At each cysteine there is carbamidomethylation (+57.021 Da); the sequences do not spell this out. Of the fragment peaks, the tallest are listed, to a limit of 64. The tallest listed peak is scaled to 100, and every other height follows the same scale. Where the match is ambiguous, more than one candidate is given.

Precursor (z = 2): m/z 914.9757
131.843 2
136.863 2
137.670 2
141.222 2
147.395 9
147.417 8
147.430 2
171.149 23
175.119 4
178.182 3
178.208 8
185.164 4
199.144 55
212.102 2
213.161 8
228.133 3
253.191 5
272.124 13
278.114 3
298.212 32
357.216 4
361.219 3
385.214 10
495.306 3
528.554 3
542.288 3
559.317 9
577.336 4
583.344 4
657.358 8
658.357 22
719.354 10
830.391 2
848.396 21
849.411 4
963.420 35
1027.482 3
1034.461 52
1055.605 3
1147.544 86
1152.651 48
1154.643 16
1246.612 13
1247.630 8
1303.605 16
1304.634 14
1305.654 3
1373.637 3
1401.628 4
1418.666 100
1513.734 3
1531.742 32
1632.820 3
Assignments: 175.119 = y1, 361.219 = y3, 559.317 = y5, 719.354 = y6, 848.396 = y7, 963.420 = y8, 1034.461 = y9, 1147.544 = y10, 1246.612 = y11, 1418.666 = y13, 1531.742 = y14, 199.144 = b2, 298.212 = b3, 583.344 = b6, 542.288 = y5-NH3, 830.391 = y7-H2O, 1401.628 = y13-NH3, 1513.734 = y14-H2O, 171.149 = a2, 185.164 = int VL-CO, 213.161 = int VL, 272.124 = int N(deam)GV
Proposed sequence: VVVLN(deam)GVLADECPTSVR
Confidence: low
Other candidates: nothing close

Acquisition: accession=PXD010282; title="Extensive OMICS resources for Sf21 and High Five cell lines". The study's record names Spodoptera frugiperda and Trichoplusia ni. Sample details: strain: High Five; material: cells; extract: tryptic peptides, high pH reversed-phase prefractionated; method: MaxQuant Andromeda peak list, HCD FTMS. The sample was digested using trypsin. Note that fragments of known charge are reported as if singly charged.